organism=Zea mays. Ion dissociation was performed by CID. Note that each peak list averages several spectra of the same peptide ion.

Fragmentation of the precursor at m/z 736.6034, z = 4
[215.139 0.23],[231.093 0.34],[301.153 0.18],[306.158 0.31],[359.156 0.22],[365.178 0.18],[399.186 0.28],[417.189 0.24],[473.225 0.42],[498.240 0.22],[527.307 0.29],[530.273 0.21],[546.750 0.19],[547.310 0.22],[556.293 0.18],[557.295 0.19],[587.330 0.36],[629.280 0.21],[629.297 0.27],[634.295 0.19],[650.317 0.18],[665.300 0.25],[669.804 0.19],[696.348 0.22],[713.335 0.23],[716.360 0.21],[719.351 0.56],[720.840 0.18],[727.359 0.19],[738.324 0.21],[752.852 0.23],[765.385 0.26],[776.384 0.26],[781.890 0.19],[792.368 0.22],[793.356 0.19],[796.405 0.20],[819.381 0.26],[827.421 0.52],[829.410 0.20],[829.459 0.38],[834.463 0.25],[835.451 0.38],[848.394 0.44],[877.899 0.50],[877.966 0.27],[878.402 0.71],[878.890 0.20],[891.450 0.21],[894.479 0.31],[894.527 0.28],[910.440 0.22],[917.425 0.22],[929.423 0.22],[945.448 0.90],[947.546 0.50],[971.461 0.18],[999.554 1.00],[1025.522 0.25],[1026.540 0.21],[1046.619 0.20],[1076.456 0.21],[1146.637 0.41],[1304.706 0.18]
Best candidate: DTSLASWHTGFHVSLDMLPEYIHMR
Estimated confidence: strong
Modifications: none | Elemental formula: C132H195N35O38S2 | Stretches of unproven order: D1-L4, S6-V13, S14-D16, I22-H23, M24-R25
Matched peaks: 945.448 y7 | 878.402 b16++ 13C | 719.351 y5 | 877.899 b16++ | 848.394 y6 | 473.225 y7++ | 306.158 y2 | 399.186 b4-H2O | 819.381 y20+++ | 417.189 b4 | 752.852 y12++ | 629.280 b17+++ | 878.890 b16++ 13C2 | 556.293 y4